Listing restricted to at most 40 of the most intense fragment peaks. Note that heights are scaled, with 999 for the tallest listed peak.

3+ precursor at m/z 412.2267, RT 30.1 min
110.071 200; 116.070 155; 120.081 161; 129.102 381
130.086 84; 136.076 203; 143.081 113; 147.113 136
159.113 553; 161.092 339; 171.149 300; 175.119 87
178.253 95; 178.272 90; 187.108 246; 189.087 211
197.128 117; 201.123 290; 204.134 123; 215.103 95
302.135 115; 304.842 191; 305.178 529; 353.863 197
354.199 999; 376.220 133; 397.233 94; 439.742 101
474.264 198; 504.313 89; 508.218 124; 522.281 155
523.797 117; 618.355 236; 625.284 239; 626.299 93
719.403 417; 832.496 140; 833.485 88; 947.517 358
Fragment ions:
y3: 305.178
y7: 719.403
y1-H2O: 129.102
y9: 947.517
a2: 161.092
y2-NH3: 187.108
y6: 618.355
b2: 189.087
y9++: 474.264
y8: 832.496
y1: 147.113
y4: 376.220
y2: 204.134
y10++: 523.797
int. SVD: 302.135
y5: 504.313
y1-NH3: 130.086
Hits:
1. TSVDLTNKATGK (confidence 0.99)
Mass error: +1.4 ppm; Protein: Acyl-coenzyme A thioesterase 13 (ACOT13, Q9NPJ3); Measured neutral mass: 1233.658 Da

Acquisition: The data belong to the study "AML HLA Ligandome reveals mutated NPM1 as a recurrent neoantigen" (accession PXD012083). The material is from Homo sapiens. Sample conditions: clinical group: acute myeloid leukemia; extract: HLA-bound peptides (immunoprecipitation). No protease step here; the peptides were measured undigested. How were the ions fragmented? By HCD.